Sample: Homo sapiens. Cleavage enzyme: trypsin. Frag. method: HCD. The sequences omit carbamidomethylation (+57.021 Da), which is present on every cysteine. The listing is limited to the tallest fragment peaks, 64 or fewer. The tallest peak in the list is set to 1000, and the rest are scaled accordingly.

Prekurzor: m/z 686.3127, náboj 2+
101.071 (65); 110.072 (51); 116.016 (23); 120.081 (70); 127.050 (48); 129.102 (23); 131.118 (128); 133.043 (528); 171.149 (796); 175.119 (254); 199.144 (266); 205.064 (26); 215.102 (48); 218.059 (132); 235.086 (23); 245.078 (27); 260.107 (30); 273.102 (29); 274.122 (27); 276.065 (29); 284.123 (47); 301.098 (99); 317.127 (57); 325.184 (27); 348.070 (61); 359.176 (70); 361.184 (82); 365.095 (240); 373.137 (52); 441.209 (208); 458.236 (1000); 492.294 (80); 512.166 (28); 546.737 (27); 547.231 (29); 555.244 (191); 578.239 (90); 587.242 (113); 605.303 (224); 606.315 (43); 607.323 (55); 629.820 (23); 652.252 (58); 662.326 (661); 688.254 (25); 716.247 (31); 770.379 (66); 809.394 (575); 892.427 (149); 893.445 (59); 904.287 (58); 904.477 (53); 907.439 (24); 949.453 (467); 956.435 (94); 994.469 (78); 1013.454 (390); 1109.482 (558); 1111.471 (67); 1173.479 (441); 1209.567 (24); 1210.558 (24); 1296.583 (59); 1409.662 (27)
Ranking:
  VVCGM(+15.99)FGFPGER (confidence 0.99)
Modifications: oxidation on M5; Molecular formula: C60H90N16O17S2; Mass error: -0.2 ppm; Intensity explained: 82%; Source protein: Lysyl oxidase homolog 2 (LOXL2, Q9Y4K0); Organism: Homo sapiens; Neutral mass: 1370.611 Da
Peak annotations: y(1) at 175.119, y(3) at 361.184, y(4) at 458.236, y(5) at 605.303, y(6) at 662.326, y(7) at 809.394, y(8) at 956.435, y(9) at 1013.454, y(10) at 1173.479, y(10)^2 at 587.242, b(2) at 199.144, b(3) at 359.176, y(4)-NH3 at 441.209, y(8)-CH4SO at 892.427, y(9)-CH4SO at 949.453, y(10)-CH4SO at 1109.482, y(10)-CH4SO^2 at 555.244, y(10)-H2O^2 at 578.239, a(2) at 171.149, GM(+15.99) internal at 205.064, CG internal at 218.059, VC internal at 260.107, PGE internal at 284.123, VCG internal at 317.127, CGM(+15.99) internal at 365.095, CGM(+15.99)F internal at 512.166, immonium F at 120.081, immonium C(cam) at 133.043